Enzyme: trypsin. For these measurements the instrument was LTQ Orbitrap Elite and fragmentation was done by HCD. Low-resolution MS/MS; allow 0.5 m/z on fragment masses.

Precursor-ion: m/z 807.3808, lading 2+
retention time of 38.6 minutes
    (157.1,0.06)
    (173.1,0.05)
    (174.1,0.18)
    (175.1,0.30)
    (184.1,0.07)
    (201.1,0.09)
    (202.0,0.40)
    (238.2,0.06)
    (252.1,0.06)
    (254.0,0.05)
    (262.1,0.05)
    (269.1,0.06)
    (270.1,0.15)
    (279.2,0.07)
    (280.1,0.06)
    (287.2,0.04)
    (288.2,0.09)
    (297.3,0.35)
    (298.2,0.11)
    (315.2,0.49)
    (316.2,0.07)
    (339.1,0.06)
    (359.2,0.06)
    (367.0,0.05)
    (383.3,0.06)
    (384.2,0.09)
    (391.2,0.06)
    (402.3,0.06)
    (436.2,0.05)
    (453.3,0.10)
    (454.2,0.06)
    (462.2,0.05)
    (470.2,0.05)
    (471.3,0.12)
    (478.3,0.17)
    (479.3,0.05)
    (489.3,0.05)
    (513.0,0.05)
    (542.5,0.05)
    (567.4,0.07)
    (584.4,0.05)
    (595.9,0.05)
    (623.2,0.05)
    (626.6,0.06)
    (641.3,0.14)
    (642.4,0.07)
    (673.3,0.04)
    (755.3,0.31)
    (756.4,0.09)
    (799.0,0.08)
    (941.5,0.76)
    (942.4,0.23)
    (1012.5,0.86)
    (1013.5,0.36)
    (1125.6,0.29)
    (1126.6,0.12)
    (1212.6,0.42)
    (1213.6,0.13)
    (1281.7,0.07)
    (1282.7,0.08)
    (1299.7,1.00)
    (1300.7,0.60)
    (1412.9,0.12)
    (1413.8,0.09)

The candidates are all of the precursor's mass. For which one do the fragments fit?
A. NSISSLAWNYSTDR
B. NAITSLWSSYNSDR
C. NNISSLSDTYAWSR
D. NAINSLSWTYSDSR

Chosen: A (NSISSLAWNYSTDR).

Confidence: 0.99
Interpreted peaks: y1 = 175.1, y3 = 391.2, y4 = 478.3, y5 = 641.3, y6 = 755.3, y7 = 941.5, y8 = 1012.5, y9 = 1125.6, y10 = 1212.6, y11 = 1299.7, y12 = 1412.9, b2 = 202.0, b3 = 315.2, b4 = 402.3, b5 = 489.3, b7 = 673.3, y1-H2O = 157.1, y11-H2O = 1281.7, y11-NH3 = 1282.7, b2-H2O = 184.1, b3-H2O = 297.3, b4-H2O = 384.2, b6-H2O = 584.4, a2 = 174.1, a3 = 287.2, b5-H2O or y7++ = 471.3, y4 iso1 = 479.3, y5 iso1 = 642.4, y6 iso1 = 756.4, y7 iso1 = 942.4, y8 iso1 = 1013.5, y9 iso1 = 1126.6, y10 iso1 = 1213.6, y11 iso1 = 1300.7, y12 iso1 = 1413.8